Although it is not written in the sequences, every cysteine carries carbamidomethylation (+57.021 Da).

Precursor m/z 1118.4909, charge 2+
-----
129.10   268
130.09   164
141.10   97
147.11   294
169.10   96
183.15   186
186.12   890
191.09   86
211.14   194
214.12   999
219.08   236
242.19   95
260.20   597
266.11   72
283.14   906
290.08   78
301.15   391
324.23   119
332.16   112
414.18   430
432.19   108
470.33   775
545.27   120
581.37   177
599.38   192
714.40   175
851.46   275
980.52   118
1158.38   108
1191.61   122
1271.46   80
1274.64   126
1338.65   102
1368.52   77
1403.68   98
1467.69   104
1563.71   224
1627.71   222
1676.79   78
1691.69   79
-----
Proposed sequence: NVSMLCEM(ox)M(ox)QEHDEPILK 0.99
Modified residues: oxidation on M8 and oxidation on M9; Precursor mass error: -0.3 ppm; Share of listed intensity explained: 86%; Cleavages seen: 10 of 17; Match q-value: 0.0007; Measured neutral mass: 2234.967 Da
Ions assigned:
| m/z | ion |
|---|---|
| 129.10 | y1-H2O |
| 130.09 | y1-NH3 |
| 147.11 | y1 |
| 183.15 | int PI-CO |
| 186.12 | a2 |
| 191.09 | int SM-CO |
| 211.14 | int PI |
| 214.12 | b2 |
| 219.08 | int SM |
| 242.19 | y2-H2O |
| 260.20 | y2 |
| 283.14 | b3-H2O |
| 290.08 | int CE |
| 301.15 | b3 |
| 324.23 | int PIL |
| 332.16 | int SML |
| 414.18 | b4-H2O |
| 432.19 | b4 |
| 470.33 | y4 |
| 545.27 | b5 |
| 581.37 | y5-H2O |
| 599.38 | y5 |
| 714.40 | y6 |
| 851.46 | y7 |
| 1467.69 | y12-CH4SO |
| 1627.71 | y13-CH4SO |
| 1691.69 | y13 |

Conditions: Species listed for the study: Spodoptera frugiperda and Trichoplusia ni. Experimental condition: strain: Sf21; material: cells; extract: tryptic peptides, high pH reversed-phase prefractionated; method: MaxQuant Andromeda peak list, HCD FTMS. Proteolytic enzyme: trypsin. These are deconvoluted peaks, so an ion of higher charge, the precursor included, can appear at its 1+ m/z.